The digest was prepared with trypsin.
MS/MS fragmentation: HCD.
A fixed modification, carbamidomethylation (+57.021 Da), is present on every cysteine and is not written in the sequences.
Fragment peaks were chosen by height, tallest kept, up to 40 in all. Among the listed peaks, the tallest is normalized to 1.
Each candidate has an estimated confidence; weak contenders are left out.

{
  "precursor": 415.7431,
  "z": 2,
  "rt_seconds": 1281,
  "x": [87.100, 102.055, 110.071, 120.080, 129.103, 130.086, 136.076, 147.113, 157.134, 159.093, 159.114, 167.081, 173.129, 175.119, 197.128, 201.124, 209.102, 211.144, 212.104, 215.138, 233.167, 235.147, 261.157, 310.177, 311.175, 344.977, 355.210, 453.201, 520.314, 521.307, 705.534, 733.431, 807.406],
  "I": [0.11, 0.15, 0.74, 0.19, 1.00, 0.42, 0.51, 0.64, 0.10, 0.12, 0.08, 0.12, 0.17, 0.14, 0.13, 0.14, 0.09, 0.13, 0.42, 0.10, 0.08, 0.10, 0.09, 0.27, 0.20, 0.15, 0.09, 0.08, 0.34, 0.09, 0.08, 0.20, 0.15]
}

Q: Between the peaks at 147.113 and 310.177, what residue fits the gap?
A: Subtraction gives 163.064, which matches the residue mass of tyrosine (Y) (163.063).

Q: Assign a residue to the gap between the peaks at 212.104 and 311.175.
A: Delta = 99.071; match: valine (V) (residue mass 99.068).

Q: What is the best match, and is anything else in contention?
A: PNVPIYK
Reliability: 98%

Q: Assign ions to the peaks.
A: y1-H2O = 129.10 | y1-NH3 = 130.09 | Imm-Y = 136.08 | y1 = 147.11 | int(VP) = 197.13 | int(PI) = 211.14 | b2 = 212.10 | y2 = 310.18 | b3 = 311.18 | y4 = 520.31 | b5 = 521.31 | y6 = 733.43

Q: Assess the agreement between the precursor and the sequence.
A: The expected m/z is 415.7422, making the error +2.2 ppm.

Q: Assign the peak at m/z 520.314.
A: Peak m/z 520.314 -> y4: the last 4 residues (PIYK), charge 1+.

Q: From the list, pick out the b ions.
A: b2, b3 and b5.